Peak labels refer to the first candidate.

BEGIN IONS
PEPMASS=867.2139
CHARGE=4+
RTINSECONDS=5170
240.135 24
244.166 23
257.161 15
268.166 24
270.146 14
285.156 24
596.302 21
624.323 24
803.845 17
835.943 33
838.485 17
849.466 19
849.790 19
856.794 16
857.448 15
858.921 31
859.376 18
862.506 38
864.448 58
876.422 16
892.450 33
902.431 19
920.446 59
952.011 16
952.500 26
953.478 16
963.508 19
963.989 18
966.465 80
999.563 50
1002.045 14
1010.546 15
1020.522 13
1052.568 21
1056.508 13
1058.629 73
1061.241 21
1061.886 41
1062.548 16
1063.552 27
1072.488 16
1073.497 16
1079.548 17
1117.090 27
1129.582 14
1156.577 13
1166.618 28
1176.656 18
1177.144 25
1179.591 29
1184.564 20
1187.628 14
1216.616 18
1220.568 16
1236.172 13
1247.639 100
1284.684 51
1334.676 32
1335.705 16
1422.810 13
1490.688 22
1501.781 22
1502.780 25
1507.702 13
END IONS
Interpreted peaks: 862.506 is y8, 1058.629 is y10 +PV, 1422.810 is y13 +HNL, 838.485 is y16^2 +PGV, 999.563 is y19^2 +PPQ, 1187.628 is y23^2, 1236.172 is y24^2 +P, 1284.684 is y25^2 +P, 856.794 is y25^3, 1061.241 is y32^3, 285.156 is b4, 257.161 is a4, 240.135 is int. AAP, 270.146 is int. ATP
Possible sequences:
1. AAAAPAATTATPPPEGAPPQPGVHNLPVPTLFGTVK, carrying a sodium ion in place of a proton (+21.982 Da) at an undetermined site | 0.40
Neutral mass: 3464.826 Da

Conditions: The sample material stems from Homo sapiens. Recorded for this sample: material: anti-Flag immunoprecipitate from whole-cell lysate; extract: Flag affinity pull-down, SDS-PAGE gel bands. Digestion enzyme: trypsin. Precursors were fragmented using HCD; instrument: Q Exactive HF.